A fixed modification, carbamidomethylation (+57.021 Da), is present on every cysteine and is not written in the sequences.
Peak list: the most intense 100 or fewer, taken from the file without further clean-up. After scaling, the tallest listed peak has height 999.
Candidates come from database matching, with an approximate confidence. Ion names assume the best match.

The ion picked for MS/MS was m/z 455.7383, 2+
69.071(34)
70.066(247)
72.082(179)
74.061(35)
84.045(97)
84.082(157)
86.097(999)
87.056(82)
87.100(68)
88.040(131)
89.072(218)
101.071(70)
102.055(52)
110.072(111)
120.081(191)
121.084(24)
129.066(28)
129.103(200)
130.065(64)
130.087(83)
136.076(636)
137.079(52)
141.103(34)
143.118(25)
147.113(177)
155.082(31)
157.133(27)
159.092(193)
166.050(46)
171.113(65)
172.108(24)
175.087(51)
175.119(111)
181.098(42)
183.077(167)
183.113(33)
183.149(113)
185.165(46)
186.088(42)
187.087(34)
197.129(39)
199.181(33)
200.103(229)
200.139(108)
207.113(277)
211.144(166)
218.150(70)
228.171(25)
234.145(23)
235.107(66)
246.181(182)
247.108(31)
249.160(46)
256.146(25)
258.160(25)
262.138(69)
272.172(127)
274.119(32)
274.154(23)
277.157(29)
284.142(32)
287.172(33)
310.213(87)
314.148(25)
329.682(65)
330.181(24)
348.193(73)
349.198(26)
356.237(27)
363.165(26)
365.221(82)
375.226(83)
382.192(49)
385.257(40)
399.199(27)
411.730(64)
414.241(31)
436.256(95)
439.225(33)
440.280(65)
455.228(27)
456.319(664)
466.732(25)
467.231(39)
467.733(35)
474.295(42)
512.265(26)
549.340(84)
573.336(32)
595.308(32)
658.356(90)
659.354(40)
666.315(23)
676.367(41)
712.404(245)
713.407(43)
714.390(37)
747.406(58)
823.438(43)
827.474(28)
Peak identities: 86.10 imm L/I, 207.11 a2, 129.10 y1-H2O, 120.08 imm F, 147.11 y1, 84.08 imm K-NH3, 658.36 y6-H2O, 130.09 y1-NH3, 87.06 imm N, 348.19 b3, 87.10 imm L/I isotope, 235.11 b2, 329.68 y6-H2O^2+, 823.44 y7, 676.37 y6, 659.35 y6-H2O isotope, 74.06 imm T, 349.20 b3 isotope, 330.18 y3-H2O, 121.08 imm F isotope, 234.15 y2
Peptide: SFLTNNSK
ID confidence: 90%
Matched intensity: 30%; Bonds covered: 5 of 7; From protein: F-actin capping regulator BSP1 (BSP1, Q06604); Residues: 434-441; Protein's organism: Saccharomyces cerevisiae; Neutral mass: 909.462 Da
Probable co-eluting peptide: AQYLAFAK/2 at m/z 456.25, with 200.10 b2, 218.15 y2, 363.17 b3, 365.22 y3, 436.26 y4, 549.34 y5, 712.40 y6

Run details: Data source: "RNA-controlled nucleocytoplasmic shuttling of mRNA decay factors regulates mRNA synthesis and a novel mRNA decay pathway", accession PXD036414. In terms of species, the sample is from Saccharomyces cerevisiae. Sample details: treatment: anti-FLAG pull-down (bait Xrn1-FLAG); extract: SDS-PAGE in-gel tryptic digest. The protease used was trypsin. Instrument: Q Exactive, HCD.